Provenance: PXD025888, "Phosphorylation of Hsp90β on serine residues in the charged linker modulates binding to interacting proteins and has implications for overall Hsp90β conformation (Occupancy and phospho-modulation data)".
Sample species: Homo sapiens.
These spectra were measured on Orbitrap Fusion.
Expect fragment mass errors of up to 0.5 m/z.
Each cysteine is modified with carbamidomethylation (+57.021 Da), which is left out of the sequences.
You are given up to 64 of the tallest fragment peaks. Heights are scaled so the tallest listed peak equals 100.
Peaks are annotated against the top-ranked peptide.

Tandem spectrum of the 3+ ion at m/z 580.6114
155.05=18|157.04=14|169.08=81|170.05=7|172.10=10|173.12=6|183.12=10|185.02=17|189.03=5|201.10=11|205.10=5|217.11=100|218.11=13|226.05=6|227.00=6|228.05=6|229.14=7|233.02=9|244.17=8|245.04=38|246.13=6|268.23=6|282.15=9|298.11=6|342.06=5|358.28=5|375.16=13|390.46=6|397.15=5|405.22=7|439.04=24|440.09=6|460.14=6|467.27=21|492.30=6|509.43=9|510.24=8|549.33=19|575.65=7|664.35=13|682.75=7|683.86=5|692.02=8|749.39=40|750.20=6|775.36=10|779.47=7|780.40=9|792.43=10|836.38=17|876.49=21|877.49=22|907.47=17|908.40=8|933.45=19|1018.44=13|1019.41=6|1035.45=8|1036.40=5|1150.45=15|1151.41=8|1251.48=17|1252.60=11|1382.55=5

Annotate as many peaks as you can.
155.05 [y1] | 217.11 [a2] | 227.00 [b2-H2O] | 245.04 [b2] | 268.23 [y2] | 358.28 [b3] | 397.15 [y7++] | 405.22 [y3] | 492.30 [y4] | 509.43 [y9-H2O++] | 549.33 [y5] | 575.65 [y10++] | 664.35 [y6] | 682.75 [y12-H2O++] | 692.02 [y12++] | 775.36 [y7-NH3] | 792.43 [y7] | 907.47 [y8] | 908.40 [y8 iso1] | 1018.44 [y9-NH3] | 1019.41 [y9-NH3 iso1] | 1035.45 [y9] | 1036.40 [y9 iso1] | 1150.45 [y10] | 1151.41 [y10 iso1] | 1251.48 [y11] | 1252.60 [y11 iso1] | 1382.55 [y12]

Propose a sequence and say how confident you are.
* IMIMTDQDQDGSHIK(+8) - 0.99

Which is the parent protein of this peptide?
DNA topoisomerase 2-alpha (TOP2A, P11388), residues 536 to 550 (other genes whose proteins hold it: 1).

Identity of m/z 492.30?
The ion y4 gives the peak at m/z 492.30; it corresponds to the last 4 residues (SHIK), charge 1+.

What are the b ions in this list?
b2 and b3.

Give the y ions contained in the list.
y1, y2, y3, y4, y5, y6, y7, y8, y9, y10, y11 and y12.